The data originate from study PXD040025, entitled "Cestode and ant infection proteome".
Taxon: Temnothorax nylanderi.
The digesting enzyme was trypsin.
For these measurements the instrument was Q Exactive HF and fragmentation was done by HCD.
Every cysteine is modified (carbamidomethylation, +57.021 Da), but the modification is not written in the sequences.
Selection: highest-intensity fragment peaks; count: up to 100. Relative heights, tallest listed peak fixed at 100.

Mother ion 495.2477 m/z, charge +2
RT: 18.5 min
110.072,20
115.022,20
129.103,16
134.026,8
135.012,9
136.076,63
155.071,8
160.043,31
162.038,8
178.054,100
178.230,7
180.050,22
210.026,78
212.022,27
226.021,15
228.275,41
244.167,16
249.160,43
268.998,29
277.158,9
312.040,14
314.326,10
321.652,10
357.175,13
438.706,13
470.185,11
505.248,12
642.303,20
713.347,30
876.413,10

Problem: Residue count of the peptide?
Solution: Residues: 8.

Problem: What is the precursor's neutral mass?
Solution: The value is 988.481 Da, the product of (m/z − 1.00728) and 2.

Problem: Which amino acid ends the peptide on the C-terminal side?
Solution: Lysine, symbol K.

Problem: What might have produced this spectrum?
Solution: LYAHCTPK (secure, 99%)

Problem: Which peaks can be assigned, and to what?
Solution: immonium H at 110.072, y1-18 at 129.103, immonium Y at 136.076, y2 at 244.167, a2 at 249.160, b2 at 277.158, y5(2+) at 321.652, y6(2+) at 357.175, y7(2+) at 438.706, AHCT internal at 470.185, y4 at 505.248, y5 at 642.303, y6 at 713.347, y7 at 876.413

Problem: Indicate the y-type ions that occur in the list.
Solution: y2, y4, y5, y6 and y7.

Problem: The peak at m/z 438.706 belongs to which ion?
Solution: For m/z 438.706, the assignment is y7(2+): the last 7 residues (YAHCTPK), charge 2+.

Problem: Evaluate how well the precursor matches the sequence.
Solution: Compared with the calculated m/z (495.2473), the error amounts to +0.8 ppm.